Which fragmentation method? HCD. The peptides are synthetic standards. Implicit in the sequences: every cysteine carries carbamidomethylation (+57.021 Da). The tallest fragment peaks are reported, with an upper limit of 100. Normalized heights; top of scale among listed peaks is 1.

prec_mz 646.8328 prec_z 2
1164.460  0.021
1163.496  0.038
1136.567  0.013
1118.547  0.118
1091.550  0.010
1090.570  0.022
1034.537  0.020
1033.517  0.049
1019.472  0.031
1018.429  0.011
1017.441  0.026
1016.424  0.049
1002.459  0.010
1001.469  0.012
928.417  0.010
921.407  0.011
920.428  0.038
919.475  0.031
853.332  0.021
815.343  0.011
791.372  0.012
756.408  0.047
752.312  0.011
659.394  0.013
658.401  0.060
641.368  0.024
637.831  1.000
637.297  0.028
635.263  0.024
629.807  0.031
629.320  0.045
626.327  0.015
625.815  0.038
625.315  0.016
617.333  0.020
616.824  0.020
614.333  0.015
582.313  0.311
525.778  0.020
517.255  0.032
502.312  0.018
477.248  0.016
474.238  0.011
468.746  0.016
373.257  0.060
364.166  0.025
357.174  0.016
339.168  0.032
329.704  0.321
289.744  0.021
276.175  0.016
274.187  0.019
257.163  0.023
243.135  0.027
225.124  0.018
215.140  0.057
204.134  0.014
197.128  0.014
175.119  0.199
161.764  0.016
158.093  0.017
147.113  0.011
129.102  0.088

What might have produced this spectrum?
- ELNYDREVVR (confidence 99%)

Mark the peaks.
y1-NH3 158.093
y1 175.119
a2 215.140
b2-H2O 225.124
b2 243.135
y2-NH3 257.163
y2 274.187
y5^2 329.704
b3-H2O 339.168
b3 357.174
y3 373.257
y7^2 468.746
y8-NH3^2 517.255
y8^2 525.778
y9^2 582.313
b5 635.263
precursor-H2O^2 637.831
y5-NH3 641.368
y5 658.401
y6-NH3 756.408
b6 791.372
y7-NH3 919.475
b7 920.428
b8-H2O 1001.469
b8-NH3 1002.459
b8 1019.472
y8-NH3 1033.517
b9 1118.547
Probable co-eluting peptide: KFYTCDICGK (2+, m/z 646.29): y1 147.113, y2 204.134, y3 364.166, y4 477.248, y6 752.312, b6 815.343, y8 1016.424